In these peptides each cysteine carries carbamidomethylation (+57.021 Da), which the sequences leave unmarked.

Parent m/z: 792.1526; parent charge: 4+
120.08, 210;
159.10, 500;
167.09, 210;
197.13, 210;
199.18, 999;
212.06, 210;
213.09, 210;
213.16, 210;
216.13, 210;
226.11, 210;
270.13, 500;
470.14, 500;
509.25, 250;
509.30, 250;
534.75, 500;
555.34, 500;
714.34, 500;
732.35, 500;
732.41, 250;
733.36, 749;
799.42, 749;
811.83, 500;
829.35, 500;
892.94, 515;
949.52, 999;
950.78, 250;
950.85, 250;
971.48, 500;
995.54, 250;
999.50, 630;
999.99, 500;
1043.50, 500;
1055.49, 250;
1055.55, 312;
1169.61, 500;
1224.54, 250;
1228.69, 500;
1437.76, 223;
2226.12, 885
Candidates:
1. LIEDGADIIDIGGVSTRPGSAAPDIDEELAR (low, 60%)
Precursor neutral mass: 3164.581 Da
Fragment ions:
ion	m/z
a2+	199.18
b7+	714.34
y6+	732.35
y17++	892.94
y20++	999.50
b10+	1055.55
y22+	2226.12

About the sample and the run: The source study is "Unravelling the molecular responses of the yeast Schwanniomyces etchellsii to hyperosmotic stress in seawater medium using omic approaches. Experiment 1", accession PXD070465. Recorded for this sample: organism: Schwanniomyces etchellsii; strain: CECT 11406; material: yeast cells. Protease used: trypsin. Instrument = TripleTOF 6600+.